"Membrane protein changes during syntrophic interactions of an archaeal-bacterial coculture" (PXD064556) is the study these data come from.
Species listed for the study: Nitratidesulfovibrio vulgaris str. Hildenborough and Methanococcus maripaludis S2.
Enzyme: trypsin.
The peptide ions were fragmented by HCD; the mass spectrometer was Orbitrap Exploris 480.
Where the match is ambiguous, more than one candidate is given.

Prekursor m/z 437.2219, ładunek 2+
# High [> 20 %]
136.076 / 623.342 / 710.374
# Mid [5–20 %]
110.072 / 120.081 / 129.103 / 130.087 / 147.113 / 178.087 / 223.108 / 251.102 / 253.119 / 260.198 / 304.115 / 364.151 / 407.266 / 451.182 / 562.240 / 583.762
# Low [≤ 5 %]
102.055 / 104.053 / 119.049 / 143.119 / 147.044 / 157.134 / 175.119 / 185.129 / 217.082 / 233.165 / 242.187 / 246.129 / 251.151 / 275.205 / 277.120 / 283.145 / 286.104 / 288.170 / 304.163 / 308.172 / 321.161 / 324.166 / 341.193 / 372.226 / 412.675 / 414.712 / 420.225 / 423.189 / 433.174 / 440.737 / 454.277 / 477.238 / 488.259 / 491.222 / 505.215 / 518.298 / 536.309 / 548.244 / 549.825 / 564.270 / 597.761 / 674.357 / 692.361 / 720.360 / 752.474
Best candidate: YSSEFLK 0.99
Formula: C41H60N8O13 | Precursor mass error: +1.4 ppm | Share of listed intensity explained: 73% | Source protein: Basic helix-loop-helix dimerization domain bHLH (MMP1346, Q6LXK4) | Protein's organism: Methanococcus maripaludis | Order not fixed by the main ion series: none
Fragment assignments: 102.055: imm(E) | 120.081: imm(F) | 129.103: y1-H2O | 130.087: y1-NH3 | 136.076: imm(Y) | 147.113: y1 | 217.082: SE internal | 223.108: a2 | 242.187: y2-H2O | 251.102: b2 | 260.198: y2 | 277.120: EF internal | 286.104: SSE-H2O internal | 304.115: SSE internal | 364.151: SEF internal | 407.266: y3 | 451.182: SSEF internal | 477.238: SEFL internal | 518.298: y4-H2O | 536.309: y4 | 623.342: y5 | 692.361: y6-H2O | 710.374: y6